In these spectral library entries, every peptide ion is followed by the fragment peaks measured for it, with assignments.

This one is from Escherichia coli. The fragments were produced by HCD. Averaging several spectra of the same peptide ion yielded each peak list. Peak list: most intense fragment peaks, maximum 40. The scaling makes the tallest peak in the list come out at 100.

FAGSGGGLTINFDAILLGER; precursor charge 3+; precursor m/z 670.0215
(143.119,16) (159.093,17) (169.135,26) (173.130,16) (175.120,45) [y_1] (183.150,21) (191.119,23) [a_2] (197.130,29) (199.182,22) (200.141,19)
(201.125,21) (211.145,16) (217.137,47) (219.114,18) [b_2] (226.120,16) (227.104,22) (229.157,38) (230.115,21) (244.131,23) (244.167,31)
(245.113,78) (262.121,16) [internal NF] (267.117,18) (344.188,18) (361.186,70) [y_3] (474.271,68) [y_4] (576.315,16) (583.330,31) (584.319,24) (587.356,100) [y_5]
(700.443,40) [y_6] (730.357,31) [b_9-H2O] (739.381,20) (748.365,18) [b_9] (771.479,47) [y_7] (854.407,29) (886.505,54) [y_8] (999.552,17) (1033.578,28) [y_9] (1147.620,32) [y_10]
Confidence in the match: near certain

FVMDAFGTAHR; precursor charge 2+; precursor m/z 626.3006
(90.095,14) (91.054,5) (101.071,6) (102.055,9) (103.054,5) (104.053,8) [imm. M] (110.071,31) [imm. H] (120.081,100) [imm. F] (129.066,5) (129.102,14)
(136.075,24) (137.116,14) (143.117,5) (155.117,10) (155.127,5) (157.133,6) (158.092,5) [y_1-NH3] (159.091,6) (175.118,24) [y_1] (183.112,9)
(183.149,7) (185.127,19) (185.164,6) (197.128,5) (201.123,9) (215.138,5) (219.148,30) [a_2] (229.118,6) (247.074,7) [internal MD] (247.143,7) [b_2]
(447.258,5) (526.267,10) (541.283,10) [y_5] (655.308,8) (688.350,8) [y_6] (759.387,12) [y_7] (809.346,8) (837.412,6) (874.414,7) [y_8] (1005.453,8) [y_9]
Confidence in the match: near certain

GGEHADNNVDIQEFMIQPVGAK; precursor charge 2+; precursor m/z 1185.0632
(110.072,10) [imm. H] (129.102,7) [y_1-H2O] (275.171,24) [y_3] (353.156,10) [a_4] (381.151,19) [b_4] (424.193,9) [a_5] (452.188,21) [b_5] (471.292,100) [y_5] (538.298,8) (567.215,17) [b_6]
(581.341,9) (582.326,21) [y_6-NH3] (599.351,19) [y_6] (681.257,10) [b_7] (712.435,11) [y_7] (795.300,14) [b_8] (843.477,11) [y_8] (894.369,24) [b_9] (990.551,9) [y_9] (1006.496,8)
(1009.395,22) [b_10] (1063.520,10) [y_19^2] (1105.497,8) (1119.584,10) [y_10] (1122.480,18) [b_11] (1153.633,10) (1176.070,17) (1176.557,31) [parent-NH3^2] (1243.588,7) (1247.645,13) [y_11]
(1250.540,9) [b_12] (1360.729,11) [y_12] (1363.776,18) (1379.579,8) [b_13] (1475.758,16) [y_13] (1526.652,8) [b_14] (1657.695,8) [b_15] (1746.952,9) (1770.781,12) [b_16] (1898.848,15) [b_17]
Confidence in the match: near certain

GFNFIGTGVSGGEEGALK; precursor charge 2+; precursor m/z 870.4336
(120.081,29) [imm. F] (129.066,7) [internal GA] (129.102,23) [y_1-H2O] (130.086,8) [y_1-NH3] (136.076,9) (147.113,13) [y_1] (175.119,13) (177.102,20) [a_2] (199.180,7) (205.097,19) [b_2]
(215.138,8) (227.175,11) (233.165,7) (234.124,17) (244.165,7) (245.165,6) (260.196,7) [y_2] (319.140,61) [b_3] (375.203,7) [internal NFI] (387.202,8)
(388.255,13) [y_4] (421.186,9) (432.225,6) [internal NFIG] (438.213,30) [a_4] (466.208,32) [b_4] (517.300,12) [y_5] (534.272,20) (551.297,6) (591.293,8) (760.382,20) [y_8]
(847.415,42) [y_9] (946.482,11) [y_10] (997.461,6) (1003.506,34) [y_11] (1104.553,19) [y_12] (1143.562,19) [y_13-H2O] (1161.574,100) [y_13] (1256.639,6) [y_14-H2O] (1274.657,28) [y_14] (1421.718,6) [y_15]
Confidence in the match: near certain